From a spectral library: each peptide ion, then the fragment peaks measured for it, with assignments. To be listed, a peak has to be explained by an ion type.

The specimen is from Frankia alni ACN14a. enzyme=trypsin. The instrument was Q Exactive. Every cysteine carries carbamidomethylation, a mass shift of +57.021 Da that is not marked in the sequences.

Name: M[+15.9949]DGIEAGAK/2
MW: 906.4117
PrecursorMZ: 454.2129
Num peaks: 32
84.081 42 imm K-NH3
86.097 43 imm L/I
101.108 2 imm K
102.056 9 imm E
129.102 65 y1-H2O
130.087 28 y1-NH3
143.118 8 GI-CO internal
147.113 68 y1
171.113 3 GI internal
199.072 32 b2-CH4SO
200.138 7 y2-H2O
218.151 21 y2
235.074 4 a2
245.058 8 b2-H2O
256.093 14 b3-CH4SO
263.070 53 b2
275.172 54 y3
320.091 21 b3
329.145 7 EAGA internal
346.209 100 y4
371.194 2 GIEA internal
405.179 10 a4
422.214 53 precursor-CH4SO(2+)
433.177 2 b4
445.700 32 precursor-NH3(2+)
457.241 32 y5-H2O
475.251 97 y5
498.218 2 b5-CH4SO
588.335 18 y6
645.358 65 y7
742.377 2 y8-H2O
760.386 24 y8
Probability: 0.99

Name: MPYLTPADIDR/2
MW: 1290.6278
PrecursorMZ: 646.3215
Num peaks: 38
104.053 32 imm M
136.076 36 imm Y
141.102 5 PA-CO internal
158.093 4 y1-NH3
169.097 3 PA internal
175.119 49 y1
187.144 4 LT-CO internal
197.129 4 LT-H2O internal
201.106 15 a2
215.138 8 LT internal
229.100 12 b2
233.129 32 PY-CO internal
249.159 8 YL-CO internal
261.124 39 PY internal
277.154 7 YL internal
343.677 5 y6(2+)
374.153 7 b3-H2O
374.207 24 PYL internal
392.163 46 b3
394.201 4 y7(2+)
403.231 22 y3
441.736 3 y8-H2O(2+)
475.259 10 PYLT internal
477.254 7 a4
505.248 9 b4
518.255 3 y4
571.794 4 y10-H2O(2+)
580.799 10 y10(2+)
588.286 4 b5-H2O
589.294 5 y5
606.297 5 b5
669.322 4 y6-NH3
686.347 100 y6
787.396 62 y7
882.475 4 y8-H2O
900.480 45 y8
1063.543 41 y9
1160.596 16 y10
Probability: 0.99

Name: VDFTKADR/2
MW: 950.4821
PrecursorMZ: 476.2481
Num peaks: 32
72.081 67 imm V
74.061 2 imm T
84.081 12 imm K-NH3
112.087 11 imm R-NH3
120.081 100 imm F
129.112 3 imm R
158.092 7 y1-NH3
175.119 67 y1
187.071 3 AD internal
187.108 18 a2
200.140 3 KA internal
215.102 27 b2
221.129 4 FT-CO internal
230.149 3 TK internal
235.107 15 DF-CO internal
245.144 2 y4(2+)
249.123 3 FT internal
263.102 4 DF internal
290.146 4 y2
295.667 18 y5(2+)
360.194 10 y6-H2O(2+)
361.183 36 y3
362.177 4 b3
369.201 64 y6(2+)
417.709 7 y7-H2O(2+)
418.206 11 y7-NH3(2+)
426.715 47 y7(2+)
467.240 7 precursor-H2O(2+)
489.279 35 y4
590.327 46 y5
737.398 29 y6
852.425 13 y7
Probability: 0.99